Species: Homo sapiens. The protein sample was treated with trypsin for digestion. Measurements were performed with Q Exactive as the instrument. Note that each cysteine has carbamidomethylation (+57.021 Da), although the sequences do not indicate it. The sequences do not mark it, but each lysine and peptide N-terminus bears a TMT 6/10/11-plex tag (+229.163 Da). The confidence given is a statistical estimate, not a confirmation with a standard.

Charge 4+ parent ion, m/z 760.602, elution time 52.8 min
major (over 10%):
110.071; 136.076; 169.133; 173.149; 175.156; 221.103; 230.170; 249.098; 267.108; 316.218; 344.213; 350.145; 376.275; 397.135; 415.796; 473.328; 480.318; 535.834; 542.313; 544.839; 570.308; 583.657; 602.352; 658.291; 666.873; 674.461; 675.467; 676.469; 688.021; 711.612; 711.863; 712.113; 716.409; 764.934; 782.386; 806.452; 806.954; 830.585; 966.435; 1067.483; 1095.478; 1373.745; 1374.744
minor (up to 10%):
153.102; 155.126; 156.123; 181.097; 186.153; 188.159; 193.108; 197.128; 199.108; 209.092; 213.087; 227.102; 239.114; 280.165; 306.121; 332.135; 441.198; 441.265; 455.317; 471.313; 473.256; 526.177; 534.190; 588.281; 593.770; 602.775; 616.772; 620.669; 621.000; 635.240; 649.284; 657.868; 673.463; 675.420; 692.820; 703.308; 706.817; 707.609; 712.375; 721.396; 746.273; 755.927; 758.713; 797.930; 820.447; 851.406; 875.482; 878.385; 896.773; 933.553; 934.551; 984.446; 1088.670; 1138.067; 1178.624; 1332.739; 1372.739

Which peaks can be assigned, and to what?
110.071: imm(H), 169.133: internal PV-CO, 197.128: internal PV, 199.108: internal PE-CO, 209.092: internal PE-H2O, 213.087: internal PD, 227.102: internal PE, 230.170: whole tag, 239.114: internal EH-CO, 249.098: internal EH-H2O, 267.108: internal EH, 316.218: a1, 344.213: b1, 376.275: y1, 415.796: y3²⁺, 441.198: internal PVED, 441.265: b2, 455.317: internal PK, 471.313: y4-H2O²⁺, 480.318: y4²⁺, 535.834: y5-H2O²⁺, 542.313: a3, 544.839: y5²⁺, 570.308: b3, 602.352: y6²⁺, 616.772: b9-H3PO4²⁺, 657.868: y7-H2O²⁺, 666.873: y7²⁺, 716.409: y8²⁺, 755.927: y9-H2O²⁺, 764.934: y9²⁺, 782.386: b5, 806.452: y10-H3PO4²⁺, 806.954: y10-H3PO4²⁺ isotope, 830.585: y3, 851.406: b6-H3PO4, 966.435: b7-H3PO4, 1088.670: y5, 1095.478: b8-H3PO4, 1332.739: y7

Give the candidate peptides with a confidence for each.
NPEPDS(ph)DEHT(ph)PVEDEEPKK [0.95]

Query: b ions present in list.
b1, b2, b3 and b5.

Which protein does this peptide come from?
NF-kappa-B-activating protein (NKAP, Q8N5F7), residues 152 to 170.

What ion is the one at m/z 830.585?
The identity of the m/z 830.585 peak is y3: the last 3 residues (PKK), charge 1+.